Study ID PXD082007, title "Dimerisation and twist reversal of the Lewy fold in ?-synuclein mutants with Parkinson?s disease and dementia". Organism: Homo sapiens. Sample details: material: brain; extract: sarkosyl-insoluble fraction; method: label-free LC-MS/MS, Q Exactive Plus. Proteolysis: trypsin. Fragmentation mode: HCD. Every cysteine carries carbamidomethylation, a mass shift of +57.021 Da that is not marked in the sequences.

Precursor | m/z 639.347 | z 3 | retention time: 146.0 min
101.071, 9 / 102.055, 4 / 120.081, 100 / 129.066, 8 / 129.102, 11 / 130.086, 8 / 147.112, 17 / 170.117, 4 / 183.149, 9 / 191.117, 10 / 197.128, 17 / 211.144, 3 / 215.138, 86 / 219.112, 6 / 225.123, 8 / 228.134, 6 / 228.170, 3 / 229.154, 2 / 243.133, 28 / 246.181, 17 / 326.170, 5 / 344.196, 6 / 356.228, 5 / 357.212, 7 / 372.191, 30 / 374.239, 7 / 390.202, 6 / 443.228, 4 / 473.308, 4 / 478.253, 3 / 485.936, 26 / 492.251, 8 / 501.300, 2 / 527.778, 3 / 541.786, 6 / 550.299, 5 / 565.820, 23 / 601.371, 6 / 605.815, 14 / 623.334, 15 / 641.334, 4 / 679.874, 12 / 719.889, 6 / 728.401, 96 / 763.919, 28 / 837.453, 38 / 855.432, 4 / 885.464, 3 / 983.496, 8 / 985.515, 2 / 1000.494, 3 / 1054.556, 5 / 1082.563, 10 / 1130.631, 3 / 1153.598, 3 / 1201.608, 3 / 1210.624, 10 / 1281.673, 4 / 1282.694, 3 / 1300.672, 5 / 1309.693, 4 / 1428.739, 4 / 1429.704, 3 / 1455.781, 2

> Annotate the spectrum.
101.07  imm(Q)
102.06  a1
120.08  imm(F)
129.07  internal GA
129.10  y1-H2O
130.09  y1-NH3
147.11  y1
183.15  internal PL-CO
191.12  internal FA-CO
211.14  internal PL
215.14  a2
219.11  internal FA
225.12  b2-H2O
228.13  internal VQ
228.17  y2-H2O
229.15  y2-NH3
243.13  b2
246.18  y2
326.17  internal PLD
356.23  y3-H2O
357.21  y3-NH3
372.19  b3-H2O
374.24  y3
390.20  b3
443.23  b4-H2O
473.31  y4
501.30  y9++
565.82  y10++
601.37  y6
623.33  y11++
679.87  y12++
719.89  y13-NH3++
728.40  y13++
763.92  y14++
837.45  y15++
885.46  b16++
1130.63  y10

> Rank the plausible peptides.
EIFAPLDERMLGAVQVK [very strong]

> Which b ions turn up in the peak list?
b2, b3 and b16.

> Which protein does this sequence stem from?
Syntaxin-binding protein 6 (STXBP6, Q8NFX7), residues 10 to 26.